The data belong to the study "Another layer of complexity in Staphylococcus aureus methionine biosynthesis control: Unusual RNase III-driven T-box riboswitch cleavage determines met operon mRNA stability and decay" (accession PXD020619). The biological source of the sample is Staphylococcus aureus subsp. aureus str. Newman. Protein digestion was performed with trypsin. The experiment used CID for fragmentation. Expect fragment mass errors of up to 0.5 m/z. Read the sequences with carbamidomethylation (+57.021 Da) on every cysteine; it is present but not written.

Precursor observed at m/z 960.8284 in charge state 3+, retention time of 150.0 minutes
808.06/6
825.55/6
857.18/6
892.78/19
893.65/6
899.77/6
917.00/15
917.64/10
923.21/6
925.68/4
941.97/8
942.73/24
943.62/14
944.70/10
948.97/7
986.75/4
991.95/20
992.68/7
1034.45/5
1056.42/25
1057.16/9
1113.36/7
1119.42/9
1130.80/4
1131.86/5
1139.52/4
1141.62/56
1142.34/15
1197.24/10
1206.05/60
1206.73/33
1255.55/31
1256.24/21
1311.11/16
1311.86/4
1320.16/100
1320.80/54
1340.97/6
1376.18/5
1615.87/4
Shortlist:
1. IQEVEGLEVVAVN[+0.9840]DLTDDDMLAHLLK - 75%
Observed mass: 2879.463 Da
Explained peaks:
y14 2+: 808.06
y7: 825.55
y16 2+: 892.78
y17 2+: 942.73
y18 2+: 991.95
y19 2+: 1056.42
y20 2+: 1113.36
y21 2+: 1141.62
y22-H2O 2+: 1197.24
y22 2+: 1206.05
y23 2+: 1255.55
b24 2+ or y24-H2O 2+: 1311.11
y24 2+: 1320.16